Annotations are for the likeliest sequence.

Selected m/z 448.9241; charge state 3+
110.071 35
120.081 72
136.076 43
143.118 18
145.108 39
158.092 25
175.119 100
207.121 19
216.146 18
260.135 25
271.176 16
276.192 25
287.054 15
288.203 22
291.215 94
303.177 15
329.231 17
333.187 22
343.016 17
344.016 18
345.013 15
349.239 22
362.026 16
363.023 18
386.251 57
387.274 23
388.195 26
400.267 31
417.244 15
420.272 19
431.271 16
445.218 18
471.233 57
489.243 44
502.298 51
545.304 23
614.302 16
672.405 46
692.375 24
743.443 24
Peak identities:
ion	m/z
y1	175.12
cleaved tag	145.11
b3	400.27
y1-NH3	158.09
y4	545.30
b2	329.23
y2	303.18
Top candidate: [iTRAQ4plex]-LAALEASIEQR (98%)
Molecular formula: C55[13C]3H101N16[15N]O19
Calculated monoisotopic mass: 1343.7531 Da
Error: -1.9 ppm
Intensity explained: 21%
Stretches of unproven order: L1-A2, L4-S7, I8-E9

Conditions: The sample was obtained from Mus musculus. Conditions of this sample: material: sperm; itraq mix: Cmtm4 knockout and wild type. Protein cleavage by trypsin. Acquisition instrument: Q Exactive.